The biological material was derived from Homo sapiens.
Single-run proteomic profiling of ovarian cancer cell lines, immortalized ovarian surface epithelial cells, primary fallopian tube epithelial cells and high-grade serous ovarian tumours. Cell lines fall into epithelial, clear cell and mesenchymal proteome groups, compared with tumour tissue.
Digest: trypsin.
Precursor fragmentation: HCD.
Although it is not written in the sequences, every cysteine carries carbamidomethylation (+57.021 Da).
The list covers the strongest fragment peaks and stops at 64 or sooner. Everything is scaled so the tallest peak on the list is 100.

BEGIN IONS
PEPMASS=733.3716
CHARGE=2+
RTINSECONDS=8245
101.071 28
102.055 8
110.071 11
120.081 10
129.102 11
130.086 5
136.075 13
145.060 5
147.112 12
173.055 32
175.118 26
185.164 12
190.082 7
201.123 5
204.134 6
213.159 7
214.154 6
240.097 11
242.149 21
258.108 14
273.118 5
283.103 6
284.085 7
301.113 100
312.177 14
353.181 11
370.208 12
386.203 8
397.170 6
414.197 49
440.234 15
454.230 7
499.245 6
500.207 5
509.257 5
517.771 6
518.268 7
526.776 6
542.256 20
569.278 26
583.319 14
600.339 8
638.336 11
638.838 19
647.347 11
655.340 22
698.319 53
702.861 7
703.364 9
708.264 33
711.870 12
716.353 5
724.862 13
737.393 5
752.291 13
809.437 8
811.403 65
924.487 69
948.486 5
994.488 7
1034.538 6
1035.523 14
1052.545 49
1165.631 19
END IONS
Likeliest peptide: (carb)-EQLQLLEEQHR 0.99
Formula: C61H100N20O22
Calculated mass: 1464.7321 Da
Intensity explained: 78%
Bond coverage: 10 of 10
Source protein: Plectin (PLEC, Q15149)
Species: Homo sapiens
Residues the ladder does not order: none
Labelled peaks: 301.113 b2+; 924.487 y7+; 811.403 y6+; 698.319 y5+; 1052.545 y8+; 414.197 b3+; 173.055 b1+; 101.071 immonium Q; 175.118 y1+; 569.278 y4+; 655.340 b5+; 242.149 int QL; 542.256 b4+; 1165.631 y9+; 638.838 y10-NH3++; 440.234 y3+; 258.108 int EQ; 583.319 y9++; 312.177 y2+; 1035.523 y8-NH3+; 724.862 p-NH3++; 370.208 int QLQ; 110.071 immonium H; 638.336 y10-H2O++; 240.097 int EQ-H2O; 647.347 y10++; 102.055 immonium E; 386.203 a3+; 518.268 y8-NH3++; 284.085 b2-NH3+; 454.230 y7-NH3++; 214.154 int QL-CO; 397.170 b3-NH3+; 1034.538 y8-H2O+; 283.103 b2-H2O+; 517.771 y8-H2O++; 526.776 y8++; 145.060 a1+; 273.118 a2+